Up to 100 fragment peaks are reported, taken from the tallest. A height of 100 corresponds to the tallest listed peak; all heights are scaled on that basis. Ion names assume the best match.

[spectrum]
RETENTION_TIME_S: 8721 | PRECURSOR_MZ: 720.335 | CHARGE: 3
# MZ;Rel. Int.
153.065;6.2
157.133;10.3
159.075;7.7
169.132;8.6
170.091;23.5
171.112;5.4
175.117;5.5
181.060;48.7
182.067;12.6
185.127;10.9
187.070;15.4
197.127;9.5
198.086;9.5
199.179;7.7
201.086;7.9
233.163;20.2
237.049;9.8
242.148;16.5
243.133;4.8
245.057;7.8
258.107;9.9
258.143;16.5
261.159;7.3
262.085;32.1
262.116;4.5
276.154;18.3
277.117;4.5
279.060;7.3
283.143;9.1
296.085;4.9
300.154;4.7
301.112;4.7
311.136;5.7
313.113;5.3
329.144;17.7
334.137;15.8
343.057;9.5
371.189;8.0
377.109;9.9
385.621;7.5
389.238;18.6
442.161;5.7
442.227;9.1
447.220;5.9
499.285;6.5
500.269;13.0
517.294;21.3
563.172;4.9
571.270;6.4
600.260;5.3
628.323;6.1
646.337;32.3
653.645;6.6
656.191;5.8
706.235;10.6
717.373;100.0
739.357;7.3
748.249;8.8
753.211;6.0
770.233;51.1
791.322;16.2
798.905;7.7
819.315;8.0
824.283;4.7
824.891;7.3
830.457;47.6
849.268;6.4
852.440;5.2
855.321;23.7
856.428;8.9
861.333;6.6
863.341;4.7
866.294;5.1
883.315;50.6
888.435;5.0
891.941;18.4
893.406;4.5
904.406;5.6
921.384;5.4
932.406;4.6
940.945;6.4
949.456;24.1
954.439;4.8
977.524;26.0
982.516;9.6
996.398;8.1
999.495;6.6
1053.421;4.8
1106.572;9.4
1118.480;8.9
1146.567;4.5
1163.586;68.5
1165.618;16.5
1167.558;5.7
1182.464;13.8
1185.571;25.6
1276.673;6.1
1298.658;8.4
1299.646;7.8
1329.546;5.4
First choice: not identified
Measured neutral mass: 2157.983 Da

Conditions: Enzymatic digestion was performed using trypsin. Measured on Q Exactive.